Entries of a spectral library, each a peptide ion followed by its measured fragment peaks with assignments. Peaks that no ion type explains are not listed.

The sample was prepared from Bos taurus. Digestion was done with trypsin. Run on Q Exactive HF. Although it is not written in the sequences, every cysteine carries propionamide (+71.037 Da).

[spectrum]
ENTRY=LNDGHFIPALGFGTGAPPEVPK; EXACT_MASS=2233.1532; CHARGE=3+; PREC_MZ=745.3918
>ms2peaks
* 159.076	6 int. GT
* 169.097	8 int. PA
* 177.102	7 int. GF-CO
* 205.098	7 int. GF
* 226.156	6 y2-H2O
* 244.166	37 y2
* 282.182	8 int. IPA
* 324.155	18 int. PPE
* 333.695	13 y6²⁺
* 343.234	6 y3
* 423.223	29 int. PPEV
* 467.754	12 y10-H2O²⁺
* 568.299	6 b11²⁺
* 569.330	10 y5
* 648.376	6 y6-H2O
* 666.382	100 y6
* 684.312	15 b6
* 737.418	13 y7
* 780.371	6 b7-NH3
* 794.438	31 y8
* 797.393	40 b7
* 895.485	11 y9
* 934.498	9 y10-H2O
* 952.507	26 y10
* 965.481	23 b9
* 1078.562	14 b10
* 1099.585	5 y11
* 1135.588	36 b11
* 1138.592	6 y12-H2O
* 1282.647	7 b12
P(correct): 0.99

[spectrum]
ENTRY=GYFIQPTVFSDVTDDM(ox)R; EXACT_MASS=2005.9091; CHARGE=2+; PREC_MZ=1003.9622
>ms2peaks
* 193.098	8 a2
* 221.092	26 b2
* 233.165	17 int. FI-CO
* 242.150	7 int. IQ
* 258.156	13 y2-CH4SO
* 261.159	12 int. FI
* 322.154	18 y2
* 368.160	100 b3
* 389.218	8 int. FIQ
* 437.180	7 y3
* 453.250	13 a4
* 481.242	18 b4
* 653.254	7 y5
* 699.813	5 y12²⁺
* 752.323	8 y6
* 754.838	9 y13-H2O²⁺
* 890.383	8 y8-CH4SO
* 954.381	11 y8
* 1037.448	14 y9-CH4SO
* 1101.456	25 y9
* 1200.511	6 y10
* 1237.570	5 y11-CH4SO
* 1301.555	5 y11
* 1334.618	81 y12-CH4SO
* 1380.598	8 y12-H2O
* 1398.620	97 y12
* 1462.686	10 y13-CH4SO
* 1509.661	14 y13-NH3
* 1526.675	7 y13
P(correct): 0.99